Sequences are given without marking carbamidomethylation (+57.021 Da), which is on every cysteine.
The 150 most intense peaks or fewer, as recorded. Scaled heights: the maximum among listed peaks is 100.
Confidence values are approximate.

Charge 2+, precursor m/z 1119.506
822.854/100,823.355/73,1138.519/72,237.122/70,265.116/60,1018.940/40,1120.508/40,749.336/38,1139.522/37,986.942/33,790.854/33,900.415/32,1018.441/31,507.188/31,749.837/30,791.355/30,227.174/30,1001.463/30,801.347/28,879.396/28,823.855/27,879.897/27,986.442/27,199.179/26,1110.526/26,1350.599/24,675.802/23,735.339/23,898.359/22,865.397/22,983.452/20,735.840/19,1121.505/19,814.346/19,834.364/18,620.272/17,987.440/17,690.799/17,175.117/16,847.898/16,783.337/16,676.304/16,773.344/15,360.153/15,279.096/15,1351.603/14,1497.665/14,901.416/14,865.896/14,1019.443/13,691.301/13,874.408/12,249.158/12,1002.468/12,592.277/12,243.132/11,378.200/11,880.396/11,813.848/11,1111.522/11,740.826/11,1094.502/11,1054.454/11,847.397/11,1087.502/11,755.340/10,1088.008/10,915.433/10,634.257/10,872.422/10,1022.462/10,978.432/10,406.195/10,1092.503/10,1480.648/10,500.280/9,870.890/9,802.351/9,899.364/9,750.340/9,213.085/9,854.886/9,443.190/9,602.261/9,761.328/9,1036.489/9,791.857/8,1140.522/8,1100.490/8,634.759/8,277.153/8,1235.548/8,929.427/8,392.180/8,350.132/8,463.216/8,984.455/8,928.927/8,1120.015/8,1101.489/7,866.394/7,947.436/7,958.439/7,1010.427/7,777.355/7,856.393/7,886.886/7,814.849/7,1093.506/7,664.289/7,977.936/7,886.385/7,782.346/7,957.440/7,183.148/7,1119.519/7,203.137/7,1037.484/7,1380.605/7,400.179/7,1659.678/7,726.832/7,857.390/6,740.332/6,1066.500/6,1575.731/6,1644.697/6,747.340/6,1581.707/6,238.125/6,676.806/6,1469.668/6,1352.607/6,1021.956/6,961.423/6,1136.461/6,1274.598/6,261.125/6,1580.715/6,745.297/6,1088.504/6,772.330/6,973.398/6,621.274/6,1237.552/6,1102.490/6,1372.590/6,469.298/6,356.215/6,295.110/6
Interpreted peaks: 203.14 y2 | 1100.49 y9 | 1237.55 y10 | 265.12 b2 | 378.20 b3 | 664.29 b6 | 801.35 b7 | 900.42 b8 | 1001.46 b9 | 1138.52 b10 | 1350.60 b12 | 675.80 b12^2 | 1497.67 b13 | 749.34 b13^2 | 1644.70 b14 | 822.85 b14^2 | 879.40 b15^2 | 1018.44 b17^2 | 463.22 y4-H2O | 1036.49 y9-CH4SO | 1274.60 y11-CH4SO | 783.34 b7-H2O | 983.45 b9-H2O | 1480.65 b13-NH3 | 740.33 b13-H2O^2 | 740.83 b13-NH3^2 | 813.85 b14-H2O^2 | 814.35 b14-NH3^2 | 870.89 b15-NH3^2 | 237.12 a2 | 872.42 a8 | 1110.53 a10 | 1469.67 a13 | 1087.50 precursor-CH4SO^2 | 213.09 int. PD | 249.16 int. YL-CO | 261.13 int. M(ox)L | 277.15 int. YL | 279.10 int. YD | 295.11 int. FM(ox) | 350.13 int. YDA | 360.15 int. PDF | 392.18 int. LYD | 400.18 int. LNGD | 507.19 int. PDFM(ox) | 620.27 int. PDFM(ox)L | 238.13 a2 iso1 | 621.27 int. PDFM(ox)L iso1 | 676.30 b12^2 iso1 | 676.81 b12^2 iso2 | 749.84 b13^2 iso1 | 750.34 b13^2 iso2 | 802.35 b7 iso1 | 814.85 b14-NH3^2 iso1 | 823.36 b14^2 iso1 | 823.86 b14^2 iso2 | 879.90 b15^2 iso1 | 880.40 b15^2 iso2 | 901.42 b8 iso1 | 984.46 b9-H2O iso1 | 1002.47 b9 iso1 | 1018.94 b17^2 iso1 | 1019.44 b17^2 iso2 | 1037.48 y9-CH4SO iso1 | 1088.01 precursor-CH4SO^2 iso1 | 1088.50 precursor-CH4SO^2 iso2 | 1101.49 y9 iso1 | 1102.49 y9 iso2 | 1111.52 a10 iso1 | 1139.52 b10 iso1 | 1140.52 b10 iso2 | 1351.60 b12 iso1 | 1352.61 b12 iso2
ID: TYLNGDHVTHPDFM(ox)LYDAL
Est. probability: 0.99
Other candidates: none found
Theoretical neutral mass: 2237.0099 Da; Share of listed intensity explained: 60%; Taxon: Schistosoma japonicum; Measured neutral mass: 2236.997 Da; Peptide ends: one end was not made by the enzyme; Stretches of unproven order: T1-Y2, N4-D6, P11-D12, Y16-D17, A18-L19

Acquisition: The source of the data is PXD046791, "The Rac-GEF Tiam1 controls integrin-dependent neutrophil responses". Source organism: Mus musculus. The study asks how the Rac-GEF Tiam1 controls neutrophil adhesion, migration and effector responses. Proteins binding nucleotide-free GST-Rac1-G15A were pulled down from fMLP-stimulated wild type and Tiam1 knockout mouse neutrophils and identified by mass spectrometry. Sample details: material: neutrophils; treatment: fMLP; bait GST-Rac1-G15A; extract: GST-Rac1-G15A pull-down, high-pH reversed-phase fractions. The digesting enzyme was trypsin. Setup: Orbitrap Fusion Lumos, HCD.